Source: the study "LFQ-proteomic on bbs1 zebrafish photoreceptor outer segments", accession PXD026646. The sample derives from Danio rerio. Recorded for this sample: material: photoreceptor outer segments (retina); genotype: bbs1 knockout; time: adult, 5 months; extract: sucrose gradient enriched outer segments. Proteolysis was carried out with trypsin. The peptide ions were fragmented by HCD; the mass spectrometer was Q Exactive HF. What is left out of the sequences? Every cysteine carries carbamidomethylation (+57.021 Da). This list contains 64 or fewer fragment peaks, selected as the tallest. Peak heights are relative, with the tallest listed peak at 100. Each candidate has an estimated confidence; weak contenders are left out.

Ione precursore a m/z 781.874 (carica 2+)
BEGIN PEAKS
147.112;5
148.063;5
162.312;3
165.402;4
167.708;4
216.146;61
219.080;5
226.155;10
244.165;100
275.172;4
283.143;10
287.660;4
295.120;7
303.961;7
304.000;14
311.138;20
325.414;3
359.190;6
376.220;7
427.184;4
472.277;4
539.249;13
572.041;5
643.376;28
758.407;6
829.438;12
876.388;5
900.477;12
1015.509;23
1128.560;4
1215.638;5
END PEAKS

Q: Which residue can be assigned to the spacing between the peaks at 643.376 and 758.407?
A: Measured gap 115.031 versus residue mass 115.027: a match to aspartate (D).

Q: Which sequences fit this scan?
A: MSESLDAADPAVTGAK
How sure: 99%
Close rivals: nothing close

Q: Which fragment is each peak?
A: y1 (147.11), b2 (219.08), y3 (275.17), y4-NH3 (359.19), y4 (376.22), y7 (643.38), y8 (758.41), y9 (829.44), y10 (900.48), y11 (1015.51), y13 (1215.64)

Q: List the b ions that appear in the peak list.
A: b2.

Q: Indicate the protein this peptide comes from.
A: Ras-related protein Rab-3 (rab3ab, Q5RGB5), residues 187 to 202.